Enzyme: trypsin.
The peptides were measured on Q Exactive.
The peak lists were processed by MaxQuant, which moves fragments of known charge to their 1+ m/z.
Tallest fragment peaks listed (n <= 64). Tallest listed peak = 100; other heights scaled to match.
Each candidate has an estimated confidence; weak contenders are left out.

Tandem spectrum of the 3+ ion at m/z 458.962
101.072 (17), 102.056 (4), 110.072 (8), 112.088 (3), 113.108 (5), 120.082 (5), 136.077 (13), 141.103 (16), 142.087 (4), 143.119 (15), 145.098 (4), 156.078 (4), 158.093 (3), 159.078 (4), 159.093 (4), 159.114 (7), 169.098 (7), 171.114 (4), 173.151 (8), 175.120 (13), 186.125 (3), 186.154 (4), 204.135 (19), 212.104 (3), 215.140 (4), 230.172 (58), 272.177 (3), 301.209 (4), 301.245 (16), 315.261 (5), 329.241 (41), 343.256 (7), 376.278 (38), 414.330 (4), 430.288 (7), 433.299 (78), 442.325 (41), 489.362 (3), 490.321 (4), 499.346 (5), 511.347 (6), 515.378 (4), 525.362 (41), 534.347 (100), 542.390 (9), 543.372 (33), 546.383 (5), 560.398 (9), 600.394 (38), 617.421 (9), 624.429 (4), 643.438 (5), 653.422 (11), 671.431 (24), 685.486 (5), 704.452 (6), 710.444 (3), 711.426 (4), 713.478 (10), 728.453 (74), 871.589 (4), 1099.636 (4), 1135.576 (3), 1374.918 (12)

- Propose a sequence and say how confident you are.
  [TMT6plex]-VITQGITGK[TMT6plex], almost certain

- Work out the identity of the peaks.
  376.278 y1; 433.299 y2; 534.347 y3; 704.452 y5; 329.241 b1; 442.325 b2; 543.372 b3; 671.431 b4; 728.453 b5; 525.362 b3-H2O; 653.422 b4-H2O; 710.444 b5-H2O; 711.426 b5-NH3; 301.245 a1; 414.330 a2; 515.378 a3; 643.438 a4; 143.119 int(GI-CO); 159.078 int(TG); 171.114 int(GI); 215.140 int(IT); 101.072 imm Q; 230.172 whole tag